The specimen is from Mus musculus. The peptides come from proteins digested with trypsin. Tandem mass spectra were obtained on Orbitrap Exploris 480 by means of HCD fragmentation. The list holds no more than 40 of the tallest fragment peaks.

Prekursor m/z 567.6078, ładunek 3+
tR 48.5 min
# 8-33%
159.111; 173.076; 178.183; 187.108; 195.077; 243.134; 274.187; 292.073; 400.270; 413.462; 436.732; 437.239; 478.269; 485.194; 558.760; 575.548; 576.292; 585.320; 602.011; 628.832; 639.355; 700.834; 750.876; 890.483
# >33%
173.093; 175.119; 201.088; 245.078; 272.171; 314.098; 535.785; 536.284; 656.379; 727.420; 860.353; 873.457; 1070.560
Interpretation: AEDESVDDLAQQKPR
Estimated confidence: 0.99
Molecular formula: C69H113N21O29
Theoretical neutral mass: 1699.8013 Da
Protein: U4/U6.U5 tri-snRNP-associated protein 1 (Sart1, Q9Z315)
Measured neutral mass: 1699.802 Da
Cleavage: one end was not made by the enzyme
Residues whose order the peaks leave open: A1-E2, D3-E4, D8-L9
Matched peaks:
175.12  y1
272.17  y2
400.27  y3
656.38  y5
727.42  y6
478.27  y8(2+)
1070.56  y9
535.79  y9(2+)
585.32  y10(2+)
628.83  y11(2+)
750.88  y13(2+)
201.09  b2
639.36  y5-NH3
173.09  a2
159.11  int SV-CO
187.11  int SV
245.08  int ED
536.28  y9(2+) 13C